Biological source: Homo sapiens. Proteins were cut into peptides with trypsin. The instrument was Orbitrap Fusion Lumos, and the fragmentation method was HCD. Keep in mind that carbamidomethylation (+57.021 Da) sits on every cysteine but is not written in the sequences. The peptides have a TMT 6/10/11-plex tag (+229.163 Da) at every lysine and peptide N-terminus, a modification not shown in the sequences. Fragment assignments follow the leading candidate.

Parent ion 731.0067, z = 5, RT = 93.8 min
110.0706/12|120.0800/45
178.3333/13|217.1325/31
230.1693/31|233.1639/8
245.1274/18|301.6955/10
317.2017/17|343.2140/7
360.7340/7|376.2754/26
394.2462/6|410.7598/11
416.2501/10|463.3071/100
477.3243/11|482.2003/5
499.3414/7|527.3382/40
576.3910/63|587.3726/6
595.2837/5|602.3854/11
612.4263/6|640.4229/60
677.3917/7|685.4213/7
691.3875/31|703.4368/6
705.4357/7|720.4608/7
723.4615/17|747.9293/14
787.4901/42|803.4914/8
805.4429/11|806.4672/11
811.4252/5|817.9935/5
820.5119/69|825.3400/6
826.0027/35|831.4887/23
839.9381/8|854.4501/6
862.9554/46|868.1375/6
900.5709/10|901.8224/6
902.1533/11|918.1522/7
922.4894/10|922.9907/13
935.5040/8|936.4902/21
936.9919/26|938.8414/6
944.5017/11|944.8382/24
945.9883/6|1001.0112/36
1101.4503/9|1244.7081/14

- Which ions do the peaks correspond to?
  110.0706 (H immonium) | 120.0800 (F immonium) | 217.1325 (int. PF-28) | 230.1693 (whole tag) | 245.1274 (int. PF) | 317.2017 (b1) | 376.2754 (y1) | 410.7598 (y5^2) | 463.3071 (y2) | 499.3414 (a3) | 527.3382 (b3) | 576.3910 (y3) | 587.3726 (int. KTQ) | 602.3854 (int. PFK) | 612.4263 (a4) | 640.4229 (b4) | 691.3875 (b11^2) | 703.4368 (int. PFKT) | 723.4615 (y4) | 747.9293 (b12^2) | 787.4901 (b5) | 803.4914 (y5-17) | 805.4429 (b13^2) | 820.5119 (y5) | 826.0027 (y10^2) | 831.4887 (int. PFKTQ) | 862.9554 (b14^2) | 868.1375 (b19^3) | 900.5709 (b6) | 901.8224 (b20^3) | 902.1533 (b20^3+i) | 936.4902 (b15^2) | 936.9919 (b15^2+i) | 944.5017 (b21^3) | 944.8382 (b21^3+i) | 1001.0112 (b16^2) | 1244.7081 (b10)

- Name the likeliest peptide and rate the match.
  * SPIIFIGTGEHIDDFEPFKTQPFISK | very strong, 99%

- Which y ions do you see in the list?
  y1, y2, y3, y4, y5 and y10.